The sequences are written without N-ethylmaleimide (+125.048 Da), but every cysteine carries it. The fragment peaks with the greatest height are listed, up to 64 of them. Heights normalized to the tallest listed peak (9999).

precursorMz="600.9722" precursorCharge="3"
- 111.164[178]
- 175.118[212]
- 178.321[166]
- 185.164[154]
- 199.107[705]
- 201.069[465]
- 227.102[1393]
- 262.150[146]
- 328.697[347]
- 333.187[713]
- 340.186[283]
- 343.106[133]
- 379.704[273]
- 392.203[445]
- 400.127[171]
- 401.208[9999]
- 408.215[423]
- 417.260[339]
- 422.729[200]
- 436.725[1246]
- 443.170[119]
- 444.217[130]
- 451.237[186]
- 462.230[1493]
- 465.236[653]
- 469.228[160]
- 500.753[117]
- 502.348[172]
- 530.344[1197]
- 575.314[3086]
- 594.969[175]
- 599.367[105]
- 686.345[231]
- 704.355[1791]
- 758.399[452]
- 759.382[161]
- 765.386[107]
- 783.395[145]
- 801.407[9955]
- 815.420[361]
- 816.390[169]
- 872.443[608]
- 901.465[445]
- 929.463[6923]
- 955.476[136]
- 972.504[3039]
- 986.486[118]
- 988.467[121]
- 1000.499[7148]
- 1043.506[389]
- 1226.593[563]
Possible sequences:
  RFLICGGGAPEIEASR - near certain
Modifications: only the fixed ones | Elemental formula: C78H125N23O24S | Precursor mass error: -2.3 ppm | Bonds covered: 13 of 15 | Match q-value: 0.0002 | Order taken from the database: R1-L3
Marked peaks:
- 111.164[178] n/a
- 175.118[212] y1
- 178.321[166] n/a
- 185.164[154] n/a
- 199.107[705] internal PE-28
- 201.069[465] n/a
- 227.102[1393] internal PE
- 262.150[146] y2
- 328.697[347] n/a
- 333.187[713] y3
- 340.186[283] internal PEI
- 343.106[133] internal CGG
- 379.704[273] b5^2
- 392.203[445] y7-18^2
- 400.127[171] internal CGGG
- 401.208[9999] y7^2
- 408.215[423] b6^2
- 417.260[339] b3
- 422.729[200] n/a
- 436.725[1246] b7^2
- 443.170[119] n/a
- 444.217[130] y4-18
- 451.237[186] n/a
- 462.230[1493] y4
- 465.236[653] b8^2
- 469.228[160] internal PEIE
- 500.753[117] b9^2
- 502.348[172] a4
- 530.344[1197] b4
- 575.314[3086] y5
- 594.969[175] parent-18^3
- 599.367[105] n/a
- 686.345[231] y6-18
- 704.355[1791] y6
- 758.399[452] b5
- 759.382[161] n/a
- 765.386[107] n/a
- 783.395[145] y7-18
- 801.407[9955] y7
- 815.420[361] b6
- 816.390[169] n/a
- 872.443[608] b7
- 901.465[445] a8
- 929.463[6923] b8
- 955.476[136] n/a
- 972.504[3039] a9
- 986.486[118] y10
- 988.467[121] n/a
- 1000.499[7148] b9
- 1043.506[389] y11
- 1226.593[563] b11

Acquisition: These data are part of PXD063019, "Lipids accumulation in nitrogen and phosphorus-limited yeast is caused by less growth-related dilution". Species in the dataset: Yarrowia lipolytica and Rhodotorula toruloides. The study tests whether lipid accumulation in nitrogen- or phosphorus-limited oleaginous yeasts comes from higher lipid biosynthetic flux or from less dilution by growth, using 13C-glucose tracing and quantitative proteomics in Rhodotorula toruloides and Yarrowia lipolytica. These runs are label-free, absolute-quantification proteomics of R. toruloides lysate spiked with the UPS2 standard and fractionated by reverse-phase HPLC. The sample was digested using trypsin. The fragmentation method was HCD.